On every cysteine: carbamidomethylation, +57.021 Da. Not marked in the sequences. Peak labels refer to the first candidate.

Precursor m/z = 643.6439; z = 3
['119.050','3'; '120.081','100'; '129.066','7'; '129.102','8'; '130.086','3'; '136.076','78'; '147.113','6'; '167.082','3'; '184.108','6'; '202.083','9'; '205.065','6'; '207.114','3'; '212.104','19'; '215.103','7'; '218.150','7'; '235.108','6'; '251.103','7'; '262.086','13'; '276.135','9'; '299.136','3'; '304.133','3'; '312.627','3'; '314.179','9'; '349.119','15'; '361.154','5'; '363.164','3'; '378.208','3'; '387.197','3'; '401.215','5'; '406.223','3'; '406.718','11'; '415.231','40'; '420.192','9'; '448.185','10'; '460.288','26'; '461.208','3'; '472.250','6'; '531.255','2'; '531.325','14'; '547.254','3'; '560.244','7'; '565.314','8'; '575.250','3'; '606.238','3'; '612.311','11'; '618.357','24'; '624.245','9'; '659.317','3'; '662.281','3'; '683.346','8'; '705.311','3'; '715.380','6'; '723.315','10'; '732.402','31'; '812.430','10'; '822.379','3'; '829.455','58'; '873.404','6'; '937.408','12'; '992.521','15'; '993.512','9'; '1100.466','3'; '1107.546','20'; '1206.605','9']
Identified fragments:
y1: 147.113
y2: 218.150
y3: 460.288
y4: 531.325
y5: 618.357
y6: 732.402
y7: 829.455
y7^2+: 415.231
y8: 992.521
y9: 1107.546
y10: 1206.605
b2: 129.066
b3: 276.135
b4: 363.164
b5: 420.192
b7: 624.245
b8: 723.315
b9: 822.379
b10: 937.408
b11: 1100.466
y1-18: 129.102
y1-17: 130.086
y6-17: 715.380
y7-17: 812.430
y7-18^2+: 406.223
y7-17^2+: 406.718
b7-64: 560.244
b7-18: 606.238
b8-64: 659.317
b8-18: 705.311
int. PN-28: 184.108
int. NS: 202.083
int. GM[+15.9949]: 205.065
int. FS-28: 207.114
int. PN: 212.104
int. VD: 215.103
int. FS: 235.108
int. GGM[+15.9949]: 262.086
int. PNS: 299.136
int. GM[+15.9949]V: 304.133
int. SGGM[+15.9949]: 349.119
int. GGM[+15.9949]V: 361.154
int. SAK[+114.0429]: 401.215
int. M[+15.9949]VVD: 461.208
int. SAK[+114.0429]A: 472.250
int. PNSAK[+114.0429]: 612.311
int. PNSAK[+114.0429]A: 683.346
immonium F: 120.081
immonium Y: 136.076
Interpretation: AGFSGGM[+15.9949]VVDYPNSAK[+114.0429]AK
Chance of being right: 99%
Alternative assignments: none in contention
PTMs: oxidation on M7 and a diglycine remnant of ubiquitin on K16
Calculated monoisotopic mass: 1927.9098 Da
Precursor mass error: +0.0 ppm
Intensity explained: 90%
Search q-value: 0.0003
Order not shown by the fragments: A1-G2, G6-M7

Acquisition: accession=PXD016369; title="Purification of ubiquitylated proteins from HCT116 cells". Sample species: Homo sapiens. Sample conditions: strain: HCT116; material: cells; health: colon carcinoma; treatment: untreated; dose: 0 M; time: 0 min; extract: di-Gly peptide enrichment of TUBE-captured ubiquitylated proteins. Enzyme: trypsin. Spectra were acquired on Q Exactive.